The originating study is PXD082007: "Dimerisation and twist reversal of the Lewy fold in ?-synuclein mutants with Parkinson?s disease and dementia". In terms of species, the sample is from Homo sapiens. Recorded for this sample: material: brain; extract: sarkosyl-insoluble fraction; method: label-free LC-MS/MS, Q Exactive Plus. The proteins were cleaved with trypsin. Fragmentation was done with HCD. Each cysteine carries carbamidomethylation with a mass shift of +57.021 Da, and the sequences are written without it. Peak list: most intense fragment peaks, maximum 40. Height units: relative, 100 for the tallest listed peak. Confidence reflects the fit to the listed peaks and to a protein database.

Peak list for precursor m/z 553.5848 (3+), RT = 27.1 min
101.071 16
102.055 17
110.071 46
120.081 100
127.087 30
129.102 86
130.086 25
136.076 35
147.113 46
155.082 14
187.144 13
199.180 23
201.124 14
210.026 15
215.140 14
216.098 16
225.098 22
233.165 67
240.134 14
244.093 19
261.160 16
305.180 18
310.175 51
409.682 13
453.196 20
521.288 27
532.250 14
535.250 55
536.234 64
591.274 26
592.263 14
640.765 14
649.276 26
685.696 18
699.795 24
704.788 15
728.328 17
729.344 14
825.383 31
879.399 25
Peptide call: LFTNEDNPHGNDSAK
ID confidence: 99%
Modifications: none | Chemical formula: C69H103N21O27 | Calculated monoisotopic mass: 1657.7332 Da | Matched intensity: 55% | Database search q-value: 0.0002 | Organism: Homo sapiens | Measured neutral mass: 1657.733 Da
Annotation: [(147.11, "y1"), (305.18, "y3"), (591.27, "y6"), (728.33, "y7"), (825.38, "y8"), (592.26, "y11(2+)"), (649.28, "y12(2+)"), (699.80, "y13(2+)"), (261.16, "b2"), (129.10, "y1-H2O"), (130.09, "y1-NH3"), (201.12, "y2-NH3"), (640.77, "y12-NH3(2+)"), (233.17, "a2"), (216.10, "TN internal"), (244.09, "NE internal"), (102.06, "immonium E"), (110.07, "immonium H"), (120.08, "immonium F")]